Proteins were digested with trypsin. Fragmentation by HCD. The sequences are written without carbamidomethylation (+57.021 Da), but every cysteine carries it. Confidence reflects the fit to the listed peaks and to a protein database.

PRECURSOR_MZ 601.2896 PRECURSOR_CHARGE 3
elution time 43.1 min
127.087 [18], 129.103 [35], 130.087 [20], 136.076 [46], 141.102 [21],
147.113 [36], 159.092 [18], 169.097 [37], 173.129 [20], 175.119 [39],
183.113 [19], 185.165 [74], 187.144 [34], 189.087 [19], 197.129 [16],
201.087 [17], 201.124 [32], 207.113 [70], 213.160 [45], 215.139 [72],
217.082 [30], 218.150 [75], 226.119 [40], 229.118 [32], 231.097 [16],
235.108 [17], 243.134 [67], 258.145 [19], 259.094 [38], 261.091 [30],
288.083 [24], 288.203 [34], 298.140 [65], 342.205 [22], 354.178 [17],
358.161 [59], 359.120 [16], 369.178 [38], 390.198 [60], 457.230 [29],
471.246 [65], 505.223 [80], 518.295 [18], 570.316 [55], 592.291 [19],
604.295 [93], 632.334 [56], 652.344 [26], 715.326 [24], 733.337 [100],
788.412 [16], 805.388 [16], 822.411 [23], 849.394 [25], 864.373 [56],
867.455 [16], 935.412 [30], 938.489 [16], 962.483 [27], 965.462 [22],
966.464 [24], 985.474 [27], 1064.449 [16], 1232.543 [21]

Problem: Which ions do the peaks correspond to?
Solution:
- 129.103: y1-H2O
- 130.087: y1-NH3
- 141.102: int PA-CO
- 147.113: y1
- 169.097: int PA
- 185.165: a2
- 197.129: int VP
- 201.087: int AE
- 201.124: y2-NH3
- 213.160: b2
- 218.150: y2
- 229.118: int VE
- 231.097: int EE-CO
- 259.094: int EE
- 261.091: int ME
- 288.083: int DGD
- 298.140: int PAE
- 342.205: b3
- 358.161: y7-H2O++
- 359.120: int DGDA
- 369.178: int PAEA
- 390.198: y4
- 457.230: int VEEV
- 471.246: b4
- 505.223: y5
- 570.316: b5
- 604.295: y6
- 715.326: y7-H2O
- 733.337: y7
- 864.373: y8
- 867.455: b8
- 935.412: y9
- 938.489: b9
- 1064.449: y10
- 1232.543: y12

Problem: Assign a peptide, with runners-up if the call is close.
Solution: IVEEVPAEAMEVDGDAK
Assignment confidence: secure, 99%

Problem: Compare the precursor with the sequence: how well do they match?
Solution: +1.0 ppm, based on a calculated m/z of 601.2890.

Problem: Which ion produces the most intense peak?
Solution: The ion at m/z 733.337 is y7, corresponding to the last 7 residues (EVDGDAK), charge 1+.

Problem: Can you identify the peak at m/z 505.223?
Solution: The peak at m/z 505.223 is assigned to y5, which represents the last 5 residues (DGDAK), charge 1+.

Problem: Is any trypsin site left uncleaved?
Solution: It has none.